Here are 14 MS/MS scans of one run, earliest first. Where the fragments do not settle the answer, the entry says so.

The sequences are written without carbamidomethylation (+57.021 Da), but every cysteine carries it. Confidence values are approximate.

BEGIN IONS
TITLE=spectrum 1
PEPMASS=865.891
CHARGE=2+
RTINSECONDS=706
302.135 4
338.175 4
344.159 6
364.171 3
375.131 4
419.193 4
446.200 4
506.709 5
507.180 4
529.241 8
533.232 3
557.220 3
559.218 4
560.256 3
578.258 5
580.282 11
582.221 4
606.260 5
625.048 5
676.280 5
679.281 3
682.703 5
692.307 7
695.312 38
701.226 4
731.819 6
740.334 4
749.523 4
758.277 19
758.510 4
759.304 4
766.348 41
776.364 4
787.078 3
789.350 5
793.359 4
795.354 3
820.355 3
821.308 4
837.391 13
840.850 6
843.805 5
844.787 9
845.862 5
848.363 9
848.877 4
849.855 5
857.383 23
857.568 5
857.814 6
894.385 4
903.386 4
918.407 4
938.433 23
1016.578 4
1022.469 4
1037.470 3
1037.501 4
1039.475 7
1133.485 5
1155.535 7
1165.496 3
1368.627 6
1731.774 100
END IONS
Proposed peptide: YAQTNNTTAAN(deam)NQYR 0.95
Intensity explained: 40% | Source protein: Vitellogenin II (SAMN05444388_102518, A0A1M5JG88) | Order not shown by the fragments: Y1-Q3, T4-N5, N12-R15
Ions assigned: internal QTN at 344.16, y_7++ at 419.19, b_4-H2O at 446.20, b_5-H2O at 560.26, b_5 at 578.26, y_4 at 580.28, b_6 at 692.31, y_5 at 695.31, y_13-NH3++ at 740.33, y_6 at 766.35, b_7 at 793.36, y_7-NH3 at 820.36, y_7 at 837.39, parent-NH3++ at 857.38, b_8 at 894.39, y_8 at 938.43, y_9-NH3 at 1022.47, y_9 at 1039.48, b_11-H2O at 1133.49, y_12 at 1368.63

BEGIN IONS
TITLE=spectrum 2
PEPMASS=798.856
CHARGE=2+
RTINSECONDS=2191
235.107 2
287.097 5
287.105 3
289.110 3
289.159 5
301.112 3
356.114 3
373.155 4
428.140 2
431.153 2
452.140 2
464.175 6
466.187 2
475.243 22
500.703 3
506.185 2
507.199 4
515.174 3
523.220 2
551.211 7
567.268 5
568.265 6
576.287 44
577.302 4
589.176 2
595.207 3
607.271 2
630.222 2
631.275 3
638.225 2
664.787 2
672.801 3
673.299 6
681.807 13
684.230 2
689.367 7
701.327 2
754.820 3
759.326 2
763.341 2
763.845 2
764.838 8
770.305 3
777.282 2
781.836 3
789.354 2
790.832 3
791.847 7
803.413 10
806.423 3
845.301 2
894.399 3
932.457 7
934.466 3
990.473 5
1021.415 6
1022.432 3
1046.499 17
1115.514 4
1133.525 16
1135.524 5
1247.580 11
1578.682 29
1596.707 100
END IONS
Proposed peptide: AYN(deam)NSGGENITWNR 0.85; else AYNN(deam)SGGENITWNR 0.15
The peaks do not settle the modification site.
Intensity explained: 67% | Source protein: SusC-like TonB-dependent receptor (Fjoh_0403, A5FMY7) | Order not shown by the fragments: N13-R14
Ions assigned, taking the likeliest candidate: b_2 at 235.11, y_2 at 289.16, internal GEN at 301.11, b_4 at 464.18, y_3 at 475.24, b_5 at 551.21, y_10++ at 567.27, y_4 at 576.29, y_12-H2O++ at 672.80, y_12-NH3++ at 673.30, y_12++ at 681.81, y_5 at 689.37, y_13-NH3++ at 754.82, y_13++ at 763.34, y_13++ M+1 at 763.85, b_8-NH3 at 777.28, y_6 at 803.41, y_7 at 932.46, b_10 at 1021.42, y_9 at 1046.50, y_10-H2O at 1115.51, y_10 at 1133.53, y_11 at 1247.58, parent at 1596.71

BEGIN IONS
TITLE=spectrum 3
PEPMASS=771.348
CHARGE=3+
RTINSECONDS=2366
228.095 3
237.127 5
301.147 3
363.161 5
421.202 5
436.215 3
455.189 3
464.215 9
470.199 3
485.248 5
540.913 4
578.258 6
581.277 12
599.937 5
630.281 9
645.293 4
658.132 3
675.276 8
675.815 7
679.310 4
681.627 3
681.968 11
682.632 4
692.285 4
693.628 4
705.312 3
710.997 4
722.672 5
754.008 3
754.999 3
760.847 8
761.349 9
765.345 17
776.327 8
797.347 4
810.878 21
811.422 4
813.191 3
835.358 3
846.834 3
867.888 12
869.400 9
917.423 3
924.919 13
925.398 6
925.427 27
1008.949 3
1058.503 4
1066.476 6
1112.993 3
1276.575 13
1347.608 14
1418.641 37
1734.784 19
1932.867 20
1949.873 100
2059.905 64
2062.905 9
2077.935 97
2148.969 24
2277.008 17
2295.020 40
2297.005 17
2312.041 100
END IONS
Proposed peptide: YAQTNNTTAAN(deam)NQYRDYFR 0.90
Intensity explained: 73% | Source protein: Vitellogenin II (SAMN05444388_102518, A0A1M5JG88) | Order not shown by the fragments: N12-D16, Y17-R19
Ions assigned: b_3 at 363.16, b_4 at 464.22, y_3 at 485.25, b_5 at 578.26, y_8++ at 581.28, y_9-NH3++ at 630.28, b_6-NH3 at 675.28, parent-H2O+++ at 765.35, b_7-NH3 at 776.33, y_13++ at 810.88, y_14++ at 867.89, y_15++ at 924.92, y_15++ M+1 at 925.43, y_18-NH3++ at 1066.48, y_9 at 1276.58, y_10 at 1347.61, y_11 at 1418.64, y_14 at 1734.78, y_16-NH3 at 1932.87, y_16 at 1949.87, y_17-H2O at 2059.91, y_17 at 2077.94, y_18 at 2148.97, parent at 2312.04

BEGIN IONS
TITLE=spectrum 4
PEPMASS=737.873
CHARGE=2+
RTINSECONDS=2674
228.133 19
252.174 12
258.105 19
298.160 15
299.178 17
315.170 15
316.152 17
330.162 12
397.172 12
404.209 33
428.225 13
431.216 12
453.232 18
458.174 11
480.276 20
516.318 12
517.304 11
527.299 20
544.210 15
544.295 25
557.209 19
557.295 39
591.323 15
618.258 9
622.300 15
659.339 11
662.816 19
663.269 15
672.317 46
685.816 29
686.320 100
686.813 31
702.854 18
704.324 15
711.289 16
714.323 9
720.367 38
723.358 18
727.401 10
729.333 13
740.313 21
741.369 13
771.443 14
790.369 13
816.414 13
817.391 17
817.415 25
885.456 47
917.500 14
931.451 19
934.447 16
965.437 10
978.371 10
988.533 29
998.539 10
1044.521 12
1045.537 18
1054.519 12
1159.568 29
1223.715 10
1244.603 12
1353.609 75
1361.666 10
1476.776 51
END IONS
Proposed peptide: LTTDLNLNADQQ(deam)K 0.50; else LTTDLNLNADQ(deam)QK 0.35; else LTTDLNLN(deam)ADQQK 0.10
The peaks do not settle the modification site.
Source protein: LTXXQ motif family protein (SAMN05444388_11379, A0A1M5UB45)
Ions assigned, taking the likeliest candidate: y_3 at 404.21, b_4 at 431.22, b_5 at 544.30, y_11-NH3++ at 622.30, y_12-H2O++ at 672.32, y_6-H2O at 686.32, y_6 at 704.32, y_7 at 817.42, b_8 at 885.46, y_8 at 931.45, y_9 at 1044.52, b_10-NH3 at 1054.52, y_10 at 1159.57, y_12 at 1361.67

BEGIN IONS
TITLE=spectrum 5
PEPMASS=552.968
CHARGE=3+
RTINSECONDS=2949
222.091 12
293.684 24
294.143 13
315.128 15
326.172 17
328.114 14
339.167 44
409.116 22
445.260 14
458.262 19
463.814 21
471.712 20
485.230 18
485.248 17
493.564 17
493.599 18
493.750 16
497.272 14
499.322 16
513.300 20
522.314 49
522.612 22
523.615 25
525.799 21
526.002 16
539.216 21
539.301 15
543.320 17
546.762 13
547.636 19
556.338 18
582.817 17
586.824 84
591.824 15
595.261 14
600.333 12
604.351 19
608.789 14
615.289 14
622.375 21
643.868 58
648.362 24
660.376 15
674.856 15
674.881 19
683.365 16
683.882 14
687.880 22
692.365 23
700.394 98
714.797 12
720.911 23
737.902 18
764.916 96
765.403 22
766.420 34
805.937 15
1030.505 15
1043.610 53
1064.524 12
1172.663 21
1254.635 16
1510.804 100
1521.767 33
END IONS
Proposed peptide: GAENLEKSLESLKE(-h2o)K 0.40; else GAENLEKSLES(-h2o)LKEK 0.15; else GAENLEKS(-h2o)LESLKEK 0.05
The peaks do not settle the modification site.
Ions assigned, taking the likeliest candidate: y_5++ at 293.68, internal AEN at 315.13, y_8++ at 458.26, b_5 at 485.23, y_4 at 499.32, y_9-H2O++ at 513.30, y_9++ at 522.31, y_10++ at 586.82, y_12++ at 700.39, y_13++ at 764.92, y_9 at 1043.61, y_10 at 1172.66, b_12-NH3 at 1254.64, b_14 at 1510.80

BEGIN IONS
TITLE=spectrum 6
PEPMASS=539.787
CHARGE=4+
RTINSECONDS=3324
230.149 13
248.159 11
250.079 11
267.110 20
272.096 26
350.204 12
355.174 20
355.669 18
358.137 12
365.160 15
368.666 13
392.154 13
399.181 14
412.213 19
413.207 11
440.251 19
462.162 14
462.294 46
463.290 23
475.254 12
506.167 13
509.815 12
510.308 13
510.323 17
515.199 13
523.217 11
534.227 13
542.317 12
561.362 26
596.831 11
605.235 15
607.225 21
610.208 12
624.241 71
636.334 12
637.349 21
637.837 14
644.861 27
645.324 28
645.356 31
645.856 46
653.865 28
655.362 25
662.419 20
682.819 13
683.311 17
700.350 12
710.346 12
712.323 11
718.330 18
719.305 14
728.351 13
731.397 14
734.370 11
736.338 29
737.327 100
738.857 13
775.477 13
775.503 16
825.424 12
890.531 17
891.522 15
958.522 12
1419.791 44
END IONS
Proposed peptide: Q(deam)HNQDLINSSKDLTVLTTK 0.95
Intensity explained: 49% | Order not shown by the fragments: Q1-H2, N3-D5, N8-S10, L16-T17, T18-K19
Ions assigned: y_2-H2O at 230.15, y_2 at 248.16, b_2-NH3 at 250.08, b_2 at 267.11, internal NQD at 358.14, y_4 at 462.29, y_9++ at 509.82, y_5 at 561.36, b_5-NH3 at 607.23, b_5 at 624.24, y_12-H2O++ at 644.86, y_12-NH3++ at 645.36, y_12-NH3++ M+1 at 645.86, y_12++ at 653.87, y_6 at 662.42, b_12-NH3++ at 682.82, b_6-H2O at 719.31, b_6 at 737.33, b_13-H2O++ at 738.86, y_7 at 775.50, y_8 at 890.53, y_13 at 1419.79

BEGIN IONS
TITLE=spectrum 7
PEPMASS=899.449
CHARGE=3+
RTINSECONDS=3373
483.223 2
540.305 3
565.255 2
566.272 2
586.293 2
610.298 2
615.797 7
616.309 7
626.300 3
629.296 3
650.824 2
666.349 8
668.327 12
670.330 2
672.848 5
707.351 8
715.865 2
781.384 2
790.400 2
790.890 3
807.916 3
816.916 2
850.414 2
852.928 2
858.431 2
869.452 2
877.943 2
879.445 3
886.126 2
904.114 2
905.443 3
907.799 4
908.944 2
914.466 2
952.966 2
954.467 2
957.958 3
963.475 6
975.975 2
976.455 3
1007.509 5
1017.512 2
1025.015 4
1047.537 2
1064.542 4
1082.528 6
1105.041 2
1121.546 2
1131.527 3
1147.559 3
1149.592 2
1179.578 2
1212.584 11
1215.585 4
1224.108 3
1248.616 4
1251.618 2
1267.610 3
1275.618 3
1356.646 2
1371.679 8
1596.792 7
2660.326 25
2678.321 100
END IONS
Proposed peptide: NTITKTDADGNVISTT(-h2o)TTDVPTSFSK 0.10; else NTITKTDADGNVISTTTT(-h2o)DVPTSFSK 0.10; else NTITKTDADGNVISTTT(-h2o)TDVPTSFSK 0.10
The peaks do not settle the modification site.
Ions assigned, taking the likeliest candidate: b_5-H2O at 540.31, b_11++ at 566.27, b_12++ at 615.80, y_6 at 666.35, y_13-H2O++ at 668.33, b_14-NH3++ at 707.35, b_14++ at 715.87, b_16++ at 807.92, b_17++ at 858.43, b_18++ at 908.94, y_19-H2O++ at 952.97, b_19-NH3++ at 957.96, y_9-H2O at 963.48, b_21++ at 1064.54, y_10 at 1082.53, b_11 at 1131.53, y_11-H2O at 1147.56, b_12-H2O at 1212.58, y_12-H2O at 1248.62, b_25++ at 1275.62, b_16-H2O at 1596.79

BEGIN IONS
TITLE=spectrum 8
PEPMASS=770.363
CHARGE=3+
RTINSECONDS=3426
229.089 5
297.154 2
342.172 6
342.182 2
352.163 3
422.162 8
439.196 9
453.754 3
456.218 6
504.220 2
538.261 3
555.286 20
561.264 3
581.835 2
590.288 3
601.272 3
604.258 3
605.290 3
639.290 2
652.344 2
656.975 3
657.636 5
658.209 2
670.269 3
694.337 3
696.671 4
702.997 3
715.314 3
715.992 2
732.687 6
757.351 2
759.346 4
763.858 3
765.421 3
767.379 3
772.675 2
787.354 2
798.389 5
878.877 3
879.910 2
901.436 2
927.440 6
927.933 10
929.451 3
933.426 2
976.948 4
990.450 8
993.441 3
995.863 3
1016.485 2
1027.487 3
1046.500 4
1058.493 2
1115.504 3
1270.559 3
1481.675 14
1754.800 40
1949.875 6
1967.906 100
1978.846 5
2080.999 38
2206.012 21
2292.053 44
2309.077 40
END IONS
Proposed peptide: NNINVCIN(deam)VHNSYNYVNTR 0.80; else NNINVCINVHN(deam)SYNYVNTR 0.15
The peaks do not settle the modification site.
Ions assigned, taking the likeliest candidate: b_2 at 229.09, b_3 at 342.18, internal N(deam)VH at 352.16, b_4-NH3 at 439.20, b_4 at 456.22, b_5-NH3 at 538.26, b_5 at 555.29, b_10++ at 590.29, y_5 at 652.34, y_17+++ at 694.34, b_6 at 715.31, y_15++ at 927.44, y_7 at 929.45, y_8 at 1016.49, y_12 at 1481.68, y_14 at 1754.80, y_16-H2O at 1949.88, y_16 at 1967.91, y_17 at 2081.00, parent at 2309.08

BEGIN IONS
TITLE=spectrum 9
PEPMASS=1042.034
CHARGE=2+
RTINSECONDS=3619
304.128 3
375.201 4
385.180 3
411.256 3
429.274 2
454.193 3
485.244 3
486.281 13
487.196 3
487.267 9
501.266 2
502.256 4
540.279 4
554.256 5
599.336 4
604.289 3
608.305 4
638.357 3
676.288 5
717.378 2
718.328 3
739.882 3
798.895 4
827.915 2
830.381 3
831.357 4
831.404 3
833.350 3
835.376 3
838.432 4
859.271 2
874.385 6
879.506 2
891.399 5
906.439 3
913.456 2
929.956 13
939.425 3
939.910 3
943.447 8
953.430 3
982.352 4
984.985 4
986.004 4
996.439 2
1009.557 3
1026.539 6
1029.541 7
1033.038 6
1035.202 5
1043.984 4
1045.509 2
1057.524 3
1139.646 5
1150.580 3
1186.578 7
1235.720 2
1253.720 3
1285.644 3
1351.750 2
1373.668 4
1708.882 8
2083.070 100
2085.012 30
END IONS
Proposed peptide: IITTGPQSVELINN(deam)DPNTR 0.40; else IITTGPQSVELIN(deam)NDPNTR 0.40
The peaks do not settle the modification site.
Ions assigned, taking the likeliest candidate: b_4-H2O at 411.26, b_4 at 429.27, y_4 at 487.27, y_15++ at 827.92, y_7 at 831.36, b_9-H2O at 879.51, b_10 at 1026.54, parent-H2O++ at 1033.04, y_9 at 1057.52, b_11 at 1139.65, y_10 at 1186.58, b_12-NH3 at 1235.72, y_11 at 1285.64, parent at 2083.07

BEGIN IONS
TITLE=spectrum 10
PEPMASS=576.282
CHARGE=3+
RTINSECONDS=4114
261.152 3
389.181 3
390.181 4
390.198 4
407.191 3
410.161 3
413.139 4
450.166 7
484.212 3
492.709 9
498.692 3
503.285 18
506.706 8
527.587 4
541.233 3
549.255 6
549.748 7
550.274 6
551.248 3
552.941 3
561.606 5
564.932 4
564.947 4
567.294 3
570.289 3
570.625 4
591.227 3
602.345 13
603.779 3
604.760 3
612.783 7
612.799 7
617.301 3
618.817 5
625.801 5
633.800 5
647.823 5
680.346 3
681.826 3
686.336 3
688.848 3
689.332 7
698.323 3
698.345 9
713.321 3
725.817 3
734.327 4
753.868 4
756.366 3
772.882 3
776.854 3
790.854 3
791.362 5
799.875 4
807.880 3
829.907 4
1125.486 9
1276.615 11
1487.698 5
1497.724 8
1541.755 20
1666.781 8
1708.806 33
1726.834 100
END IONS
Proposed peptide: ANFTGTPDGLIVIENK with a calcium ion in place of two protons (+37.947 Da); the site is not settled 0.40
Ions assigned: y_2 at 261.15, y_3 at 390.20, internal FTGT at 407.19, y_4 at 503.29, parent-H2O+++ at 570.29, parent-H2O+++ M+1 at 570.63, y_5 at 602.35, y_11++ at 618.82, y_13-H2O++ at 688.85, b_7 at 689.33, b_11 at 1125.49, y_12-NH3 at 1276.62, y_14 at 1541.76, parent at 1726.83

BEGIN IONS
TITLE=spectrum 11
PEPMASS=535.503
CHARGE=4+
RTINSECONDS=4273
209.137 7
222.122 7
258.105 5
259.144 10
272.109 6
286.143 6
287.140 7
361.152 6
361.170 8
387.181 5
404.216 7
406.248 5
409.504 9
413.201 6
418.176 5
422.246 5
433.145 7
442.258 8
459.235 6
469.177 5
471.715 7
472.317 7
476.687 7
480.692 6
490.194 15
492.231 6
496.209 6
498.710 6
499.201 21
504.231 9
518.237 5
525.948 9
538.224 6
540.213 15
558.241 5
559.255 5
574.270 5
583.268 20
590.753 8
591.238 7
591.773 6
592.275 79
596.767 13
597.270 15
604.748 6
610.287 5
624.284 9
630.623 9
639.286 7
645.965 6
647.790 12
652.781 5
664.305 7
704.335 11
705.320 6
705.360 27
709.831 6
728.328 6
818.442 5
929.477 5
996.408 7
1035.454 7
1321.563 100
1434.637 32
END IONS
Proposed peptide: IETGVANTGDPVEIIGMGAEK and a calcium ion in place of two protons (+37.947 Da), position not fixed by the fragments 0.40
Ions assigned: y_4-NH3 at 387.18, y_4 at 404.22, y_5-NH3 at 518.24, b_5 at 538.22, y_6-H2O at 574.27, b_6-H2O at 591.24, y_6 at 592.28, y_7 at 705.36, y_8 at 818.44, y_9-H2O at 929.48, b_10 at 996.41, b_13 at 1321.56, b_14 at 1434.64

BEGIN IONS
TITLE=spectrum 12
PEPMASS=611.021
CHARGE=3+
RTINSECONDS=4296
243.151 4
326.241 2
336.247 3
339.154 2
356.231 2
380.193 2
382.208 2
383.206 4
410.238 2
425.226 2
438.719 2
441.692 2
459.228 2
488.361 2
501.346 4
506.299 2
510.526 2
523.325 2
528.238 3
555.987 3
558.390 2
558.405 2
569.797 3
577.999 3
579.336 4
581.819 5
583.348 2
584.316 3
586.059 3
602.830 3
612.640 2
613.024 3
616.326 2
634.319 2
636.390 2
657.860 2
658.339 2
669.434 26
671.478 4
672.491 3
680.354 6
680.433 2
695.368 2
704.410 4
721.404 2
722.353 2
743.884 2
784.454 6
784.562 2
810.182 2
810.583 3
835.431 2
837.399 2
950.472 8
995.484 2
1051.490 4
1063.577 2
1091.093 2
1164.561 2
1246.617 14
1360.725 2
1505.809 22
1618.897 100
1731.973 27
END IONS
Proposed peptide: VLID(-h2o)GRPSNIDPAQLLK 0.65; else VLIDGRPS(-h2o)NIDPAQLLK 0.25
The peaks do not settle the modification site.
Ions assigned, taking the likeliest candidate: b_3 at 326.24, y_4 at 501.35, y_9++ at 506.30, internal PAQLL at 523.33, y_16+++ at 578.00, b_11++ at 581.82, b_6 at 636.39, y_6 at 669.43, y_7 at 784.45, y_14 at 1505.81, y_15 at 1618.90, y_16 at 1731.97

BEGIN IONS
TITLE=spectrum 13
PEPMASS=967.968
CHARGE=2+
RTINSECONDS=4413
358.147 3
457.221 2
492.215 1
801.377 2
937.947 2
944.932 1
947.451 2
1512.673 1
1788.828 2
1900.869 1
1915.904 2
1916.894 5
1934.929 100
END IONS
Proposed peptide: GNWVLTNVSYPGSDYIK, carrying a sodium ion in place of a proton (+21.982 Da) at an undetermined site 0.40
Ions assigned: b_3 at 358.15, b_4 at 457.22, y_7 at 801.38, b_14 at 1512.67, b_16 at 1788.83, parent at 1934.93

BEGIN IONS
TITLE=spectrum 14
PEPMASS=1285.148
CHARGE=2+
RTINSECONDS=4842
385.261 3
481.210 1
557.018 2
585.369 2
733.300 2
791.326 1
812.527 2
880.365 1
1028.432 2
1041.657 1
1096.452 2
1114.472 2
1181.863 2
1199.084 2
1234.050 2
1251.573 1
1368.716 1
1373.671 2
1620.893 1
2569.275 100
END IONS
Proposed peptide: ATGTDTDAFAYSN(deam)GGVASALISLPLR 0.40
Ions assigned: y_3 at 385.26, y_5 at 585.37, b_8 at 733.30, b_9 at 880.37, b_11-H2O at 1096.45, b_11 at 1114.47, y_24++ at 1199.08, parent at 2569.28

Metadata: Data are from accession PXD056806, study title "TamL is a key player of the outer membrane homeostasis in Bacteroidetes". Taxon: Flavobacterium johnsoniae. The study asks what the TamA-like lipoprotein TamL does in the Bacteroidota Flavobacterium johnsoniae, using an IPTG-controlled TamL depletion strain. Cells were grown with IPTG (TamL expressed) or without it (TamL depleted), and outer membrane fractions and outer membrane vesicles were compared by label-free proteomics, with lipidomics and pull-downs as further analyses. Sample details: medium: CYE medium. enzyme=trypsin. The instrument used was timsTOF Pro.